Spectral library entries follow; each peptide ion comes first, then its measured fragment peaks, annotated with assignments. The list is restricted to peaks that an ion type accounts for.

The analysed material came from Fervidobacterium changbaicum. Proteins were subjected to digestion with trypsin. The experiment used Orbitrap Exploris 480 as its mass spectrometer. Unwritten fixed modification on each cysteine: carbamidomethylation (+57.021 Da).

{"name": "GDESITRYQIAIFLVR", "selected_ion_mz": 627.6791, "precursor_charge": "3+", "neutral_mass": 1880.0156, "peak_list": [[136.076,100,"imm. Y"],[790.470,75,"y13 2+"],[120.081,67,"imm. F"],[718.455,51,"y6"],[175.118,50,"y1"],[690.911,48,"y11 2+ M+1"],[690.407,40,"y11 2+"],[173.055,38,"b2"],[534.339,37,"y4"],[302.103,28,"b3"],[1494.780,28,"b13"],[647.415,26,"y5"]]}
Confidence in the match: 99%

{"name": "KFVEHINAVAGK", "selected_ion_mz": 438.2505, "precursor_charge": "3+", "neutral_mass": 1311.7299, "peak_list": [[129.102,100,"y1-H2O"],[120.081,46,"imm. F"],[275.172,31,"y3"],[147.113,27,"y1"],[204.134,26,"y2"],[130.086,20,"y1-NH3"],[559.319,19,"y6"],[641.340,18,"b5"],[470.256,16,"b8 2+"],[592.822,15,"y11 2+"],[405.237,13,"y8 2+"],[672.408,11,"y7"],[434.737,10,"b7 2+"],[426.222,9,"b7-NH3 2+"],[809.465,9,"y8"],[461.744,9,"b8-NH3 2+"],[445.278,8,"y5"]]}
Confidence in the match: 99%